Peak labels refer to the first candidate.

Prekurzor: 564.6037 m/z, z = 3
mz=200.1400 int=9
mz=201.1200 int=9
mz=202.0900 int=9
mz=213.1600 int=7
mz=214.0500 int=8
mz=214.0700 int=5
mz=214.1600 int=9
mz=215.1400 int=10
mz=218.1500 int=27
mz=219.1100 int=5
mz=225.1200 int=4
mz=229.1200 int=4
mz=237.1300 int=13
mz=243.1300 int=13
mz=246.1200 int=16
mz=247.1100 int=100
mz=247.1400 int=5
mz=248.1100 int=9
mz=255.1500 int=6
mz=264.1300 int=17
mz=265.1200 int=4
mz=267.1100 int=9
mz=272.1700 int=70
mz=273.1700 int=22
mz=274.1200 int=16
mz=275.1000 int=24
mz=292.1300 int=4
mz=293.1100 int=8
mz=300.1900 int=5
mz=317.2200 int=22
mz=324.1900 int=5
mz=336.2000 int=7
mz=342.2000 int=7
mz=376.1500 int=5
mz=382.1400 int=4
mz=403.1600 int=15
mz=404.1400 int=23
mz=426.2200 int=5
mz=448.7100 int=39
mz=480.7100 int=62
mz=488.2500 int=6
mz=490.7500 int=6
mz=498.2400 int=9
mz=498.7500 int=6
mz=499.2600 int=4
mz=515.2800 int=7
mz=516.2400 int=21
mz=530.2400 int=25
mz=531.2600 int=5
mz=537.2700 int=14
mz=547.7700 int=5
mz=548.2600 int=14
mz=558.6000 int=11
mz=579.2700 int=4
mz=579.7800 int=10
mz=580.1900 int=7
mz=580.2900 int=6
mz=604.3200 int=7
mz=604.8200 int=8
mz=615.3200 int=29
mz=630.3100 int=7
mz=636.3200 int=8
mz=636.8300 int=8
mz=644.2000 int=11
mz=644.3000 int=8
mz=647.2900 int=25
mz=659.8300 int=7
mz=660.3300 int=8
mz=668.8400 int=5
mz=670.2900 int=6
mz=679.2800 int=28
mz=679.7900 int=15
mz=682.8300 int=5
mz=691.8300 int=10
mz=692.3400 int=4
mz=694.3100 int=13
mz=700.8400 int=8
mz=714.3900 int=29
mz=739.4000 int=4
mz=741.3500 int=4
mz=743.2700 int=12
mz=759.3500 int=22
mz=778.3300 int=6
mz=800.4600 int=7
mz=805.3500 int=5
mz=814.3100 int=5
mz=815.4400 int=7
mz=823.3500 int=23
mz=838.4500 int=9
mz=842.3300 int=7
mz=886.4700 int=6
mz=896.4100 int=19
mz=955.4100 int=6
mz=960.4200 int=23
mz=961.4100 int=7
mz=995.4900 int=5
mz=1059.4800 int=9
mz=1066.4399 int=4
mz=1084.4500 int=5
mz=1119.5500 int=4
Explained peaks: 218.15 is y(2) +AK, 317.22 is y(3) +V, 694.31 is y(6) +DM[+15.9949]D, 823.35 is y(7) +E, 960.42 is y(8) +H, 480.71 is y(8)^2, 1059.48 is y(9) +V, 530.24 is y(9)^2, 579.78 is y(10)^2 +V, 636.32 is y(11)^2 +L, 700.84 is y(12)^2 +E, 292.13 is b(2) +QY, 200.14 is y(2)-H2O, 201.12 is y(2)-NH3, 300.19 is y(3)-NH3, 515.28 is y(5)-CH4SO, 630.31 is y(6)-CH4SO, 759.35 is y(7)-CH4SO, 805.35 is y(7)-H2O, 896.41 is y(8)-CH4SO, 448.71 is y(8)-CH4SO^2, 604.32 is y(11)-CH4SO^2, 668.84 is y(12)-CH4SO^2, 691.83 is y(12)-H2O^2, 274.12 is b(2)-H2O, 275.10 is b(2)-NH3, 403.16 is b(3)-H2O, 404.14 is b(3)-NH3, 516.24 is b(4)-H2O, 615.32 is b(5)-H2O, 714.39 is b(6)-H2O, 426.22 is b(7)-H2O^2, 490.75 is b(8)-H2O^2, 548.26 is b(9)-H2O^2, 679.79 is b(11)-NH3^2, 264.13 is a(2), 558.60 is precursor-H2O^3, 213.16 is int(LV), 267.11 is int(HE), 604.82 is y(11)-CH4SO^2 13C
Suggested sequence: QYELVVHEDM[+15.9949]DVAK [99%]
Mass error: +1.2 ppm; Explained intensity: 50%; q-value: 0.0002; Source protein: NADPH--cytochrome P450 reductase (Por, P00388); Residues: 244-257; Species: Rattus norvegicus; Precursor neutral mass: 1690.789 Da; Stretches of unproven order: Q1-Y2, D9-D11, A13-K14

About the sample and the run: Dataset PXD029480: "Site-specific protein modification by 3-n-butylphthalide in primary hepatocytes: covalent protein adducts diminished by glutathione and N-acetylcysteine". Source organism: Rattus norvegicus. Primary rat hepatocyte proteins digested and analysed by LC-MS/MS on a Q Exactive HF-X to identify 3-OH-NBP-modified Cys, Lys and Ser sites. Proteins were digested with trypsin. The peptides were measured on Q Exactive HF-X.